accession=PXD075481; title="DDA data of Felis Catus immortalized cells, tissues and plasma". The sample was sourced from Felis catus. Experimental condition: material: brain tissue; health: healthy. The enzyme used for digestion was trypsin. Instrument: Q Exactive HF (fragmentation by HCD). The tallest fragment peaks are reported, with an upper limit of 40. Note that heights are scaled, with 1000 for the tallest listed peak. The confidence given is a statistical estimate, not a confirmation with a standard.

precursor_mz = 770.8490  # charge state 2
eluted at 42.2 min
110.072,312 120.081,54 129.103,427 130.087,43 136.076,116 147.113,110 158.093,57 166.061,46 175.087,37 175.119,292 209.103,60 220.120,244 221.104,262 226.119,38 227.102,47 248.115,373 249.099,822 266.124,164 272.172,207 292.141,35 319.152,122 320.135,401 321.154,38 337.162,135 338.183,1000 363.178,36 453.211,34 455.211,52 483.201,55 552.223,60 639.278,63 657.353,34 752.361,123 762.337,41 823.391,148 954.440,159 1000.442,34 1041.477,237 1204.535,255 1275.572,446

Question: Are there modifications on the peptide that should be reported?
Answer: The answer is no.

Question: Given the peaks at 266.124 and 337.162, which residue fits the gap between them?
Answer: The residue mass of alanine (A) is 71.037, which matches the gap of 71.038.

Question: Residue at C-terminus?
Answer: R, that is, arginine.

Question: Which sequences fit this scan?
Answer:
- QHAYSMALGEDYR | confident, 99%

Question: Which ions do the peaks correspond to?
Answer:
ion	m/z
imm(H)	110.072
imm(Y)	136.076
y1-NH3	158.093
y1	175.119
int HA	209.103
b2-H2O	248.115
b2-NH3	249.099
b2	266.124
b3-H2O	319.152
b3-NH3	320.135
y2-NH3	321.154
b3	337.162
y2	338.183
y3	453.211
b4-NH3	483.201
y5	639.278
y6	752.361
parent-NH3²⁺	762.337
y7	823.391
y8	954.440
y9	1041.477
y10	1204.535
y11	1275.572

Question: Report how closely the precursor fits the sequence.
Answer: Taking 770.8461 as the calculated m/z, the error equals +3.8 ppm.

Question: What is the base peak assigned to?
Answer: m/z 338.183 corresponds to y2, i.e. the last 2 residues (YR), charge 1+.